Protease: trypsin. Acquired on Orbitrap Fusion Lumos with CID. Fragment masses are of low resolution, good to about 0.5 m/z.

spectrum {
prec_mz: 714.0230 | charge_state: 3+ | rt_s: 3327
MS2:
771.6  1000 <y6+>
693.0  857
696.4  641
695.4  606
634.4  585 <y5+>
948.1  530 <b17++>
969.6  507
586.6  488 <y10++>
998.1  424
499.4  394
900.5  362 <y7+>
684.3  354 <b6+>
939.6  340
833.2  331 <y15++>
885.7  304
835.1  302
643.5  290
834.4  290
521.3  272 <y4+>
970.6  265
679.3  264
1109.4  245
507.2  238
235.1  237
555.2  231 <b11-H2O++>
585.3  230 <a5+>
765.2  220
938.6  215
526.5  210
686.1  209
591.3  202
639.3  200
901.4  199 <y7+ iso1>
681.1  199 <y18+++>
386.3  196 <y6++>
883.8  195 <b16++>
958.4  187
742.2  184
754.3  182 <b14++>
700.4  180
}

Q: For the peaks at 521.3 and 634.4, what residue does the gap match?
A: They sit 113.1 apart, and that matches leucine or isoleucine (L/I) (residue mass 113.1).

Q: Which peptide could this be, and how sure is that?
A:
* VDM[+15.9949]NHAAVDASLEHLFQVK: 0.99

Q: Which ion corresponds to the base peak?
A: m/z 771.6 is labelled y6+, which refers to the last 6 residues (HLFQVK), charge 1+.

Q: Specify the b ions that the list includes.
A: b6, b14, b16 and b17.